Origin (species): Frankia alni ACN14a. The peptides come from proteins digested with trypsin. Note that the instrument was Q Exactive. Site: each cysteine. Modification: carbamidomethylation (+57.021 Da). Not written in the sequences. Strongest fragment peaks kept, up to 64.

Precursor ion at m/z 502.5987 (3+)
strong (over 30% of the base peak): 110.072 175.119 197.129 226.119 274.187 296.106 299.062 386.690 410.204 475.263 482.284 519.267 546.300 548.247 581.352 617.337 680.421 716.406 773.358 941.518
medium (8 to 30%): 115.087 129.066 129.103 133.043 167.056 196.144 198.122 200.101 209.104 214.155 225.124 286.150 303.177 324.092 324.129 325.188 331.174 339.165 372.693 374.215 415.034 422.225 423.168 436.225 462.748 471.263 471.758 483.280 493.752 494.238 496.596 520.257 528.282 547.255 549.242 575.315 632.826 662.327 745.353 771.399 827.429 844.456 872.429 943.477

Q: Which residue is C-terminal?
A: Arginine, R.

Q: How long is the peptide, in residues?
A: The peptide has 14 residues.

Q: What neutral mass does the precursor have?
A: 1504.774 Da [(m/z − 1.00728) × 3].

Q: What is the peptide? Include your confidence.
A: QLDAHPQVAATAQR
Confidence: 0.99
Lower-ranked matches: n/a

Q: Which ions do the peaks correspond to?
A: 617.337: y6+ | 546.300: y5+ | 941.518: y9+ | 716.406: y7+ | 175.119: y1+ | 475.263: y4+ | 226.119: internal PQ | 773.358: b7-NH3+ | 110.072: imm H | 548.247: b5-NH3+ | 386.690: b7-H2O++ | 410.204: b4-H2O+ | 872.429: b8-NH3+ | 374.215: y3+ | 471.263: y9++ | 844.456: y8+ | 496.596: parent-H2O+++ | 214.155: a2+ | 339.165: b3-H2O+ | 324.129: internal DAH | 632.826: y12++ | 662.327: b6+ | 225.124: b2-NH3+ | 209.104: internal AH | 462.748: y9-NH3++ | 303.177: y2+ | 325.188: internal PQV | 436.225: b8-H2O++ | 286.150: y2-NH3+ | 575.315: y11++ | 198.122: internal PQ-CO | 200.101: internal AQ

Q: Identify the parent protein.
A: DUF3618 domain-containing protein (FRAAL0499, Q0RTC7), residues 84 to 97.